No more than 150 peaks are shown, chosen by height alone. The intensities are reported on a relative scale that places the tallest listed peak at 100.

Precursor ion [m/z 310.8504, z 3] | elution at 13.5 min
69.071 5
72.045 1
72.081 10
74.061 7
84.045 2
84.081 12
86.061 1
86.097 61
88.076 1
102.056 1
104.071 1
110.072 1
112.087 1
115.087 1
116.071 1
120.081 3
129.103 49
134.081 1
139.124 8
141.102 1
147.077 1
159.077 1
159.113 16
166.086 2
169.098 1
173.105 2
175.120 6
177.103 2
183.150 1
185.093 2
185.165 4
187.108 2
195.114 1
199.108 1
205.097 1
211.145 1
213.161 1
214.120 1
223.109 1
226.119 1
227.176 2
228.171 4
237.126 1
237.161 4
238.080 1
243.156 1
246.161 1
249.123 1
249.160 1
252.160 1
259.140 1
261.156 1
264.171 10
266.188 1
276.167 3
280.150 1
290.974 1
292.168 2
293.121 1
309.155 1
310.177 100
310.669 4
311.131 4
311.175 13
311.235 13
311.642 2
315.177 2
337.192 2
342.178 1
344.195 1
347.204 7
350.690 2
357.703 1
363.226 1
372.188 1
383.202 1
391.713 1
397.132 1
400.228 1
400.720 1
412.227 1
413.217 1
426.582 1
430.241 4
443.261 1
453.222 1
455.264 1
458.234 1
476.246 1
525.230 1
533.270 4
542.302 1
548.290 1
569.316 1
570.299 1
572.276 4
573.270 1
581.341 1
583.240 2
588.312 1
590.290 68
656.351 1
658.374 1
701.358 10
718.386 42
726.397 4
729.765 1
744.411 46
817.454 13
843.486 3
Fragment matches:
y1: 175.12
y2: 276.17
y3: 347.20
y4: 476.25
y5: 533.27
y6: 590.29
y7: 718.39
y8: 817.45
b2: 213.16
y2-NH3: 259.14
y4-H2O: 458.23
y6-H2O: 572.28
y6-NH3: 573.27
y7-NH3: 701.36
y7-H2O 2+: 350.69
y8-H2O 2+: 400.23
y8-NH3 2+: 400.72
a2: 185.17
VK internal: 228.17
KGGE internal: 372.19
imm. V: 72.08
imm. T: 74.06
imm. E-H2O: 84.05
imm. K-NH3: 84.08
imm. L/I: 86.10
imm. E: 102.06
imm. R-NH3: 112.09
Likeliest peptide: IVKGGEATR
Certainty: confident, 99%
Modified residues: none; Elemental formula: C39H71N13O13; Precursor error: -0.1 ppm; Share of listed intensity explained: 43%; Backbone bonds with an ion: 8 of 8; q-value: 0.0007; Organism: Homo sapiens; Precursor neutral mass: 929.529 Da; Residues whose order the peaks leave open: none

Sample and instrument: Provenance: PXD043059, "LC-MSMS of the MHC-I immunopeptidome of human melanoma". Biological source: Homo sapiens. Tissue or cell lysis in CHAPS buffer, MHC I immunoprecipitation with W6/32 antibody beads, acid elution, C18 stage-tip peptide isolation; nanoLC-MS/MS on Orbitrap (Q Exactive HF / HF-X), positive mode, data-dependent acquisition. Sample conditions: extract: MHC class I immunoprecipitated peptides. Note that the peptides were measured with no protease digestion.